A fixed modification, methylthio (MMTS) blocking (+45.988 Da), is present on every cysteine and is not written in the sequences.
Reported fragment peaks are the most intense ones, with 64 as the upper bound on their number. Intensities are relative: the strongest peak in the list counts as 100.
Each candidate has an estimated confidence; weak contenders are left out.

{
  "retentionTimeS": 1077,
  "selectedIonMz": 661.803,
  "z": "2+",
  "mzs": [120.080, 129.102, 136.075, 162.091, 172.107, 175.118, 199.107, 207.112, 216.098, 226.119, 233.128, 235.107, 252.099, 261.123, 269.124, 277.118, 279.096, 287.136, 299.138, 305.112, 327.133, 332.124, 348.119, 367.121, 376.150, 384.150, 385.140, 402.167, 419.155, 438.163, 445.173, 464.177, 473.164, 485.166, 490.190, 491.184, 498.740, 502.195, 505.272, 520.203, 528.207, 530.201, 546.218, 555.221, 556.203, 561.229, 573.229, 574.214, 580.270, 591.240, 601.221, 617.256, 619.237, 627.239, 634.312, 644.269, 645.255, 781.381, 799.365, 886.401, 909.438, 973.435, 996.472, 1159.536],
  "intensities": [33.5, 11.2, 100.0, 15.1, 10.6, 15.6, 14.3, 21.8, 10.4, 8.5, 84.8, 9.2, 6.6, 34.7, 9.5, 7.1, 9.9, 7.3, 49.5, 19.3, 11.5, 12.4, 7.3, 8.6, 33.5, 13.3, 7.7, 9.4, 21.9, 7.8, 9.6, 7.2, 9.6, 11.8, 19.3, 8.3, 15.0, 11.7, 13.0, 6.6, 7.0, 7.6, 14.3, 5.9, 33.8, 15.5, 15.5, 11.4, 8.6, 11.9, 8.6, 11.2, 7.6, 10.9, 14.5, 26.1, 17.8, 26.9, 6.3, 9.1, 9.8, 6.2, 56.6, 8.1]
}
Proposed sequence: YYSQFESKDR
Assignment confidence: 99%
Alternatives: -
Formula: C59H83N15O20; Explained intensity: 34%; Bond coverage: 7 of 9; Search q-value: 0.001; Observed mass: 1321.591 Da; Residues the ladder does not order: S7-D9
Assigned peaks: 175.118 is y1 | 505.272 is y4 | 634.312 is y5 | 781.381 is y6 | 909.438 is y7 | 996.472 is y8 | 498.740 is y8²⁺ | 1159.536 is y9 | 580.270 is y9²⁺ | 327.133 is b2 | 299.138 is a2 | 120.080 is Imm-F | 136.075 is Imm-Y

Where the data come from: Digestion was done with trypsin. The instrument in this experiment was Orbitrap Exploris 480; ions were fragmented by HCD.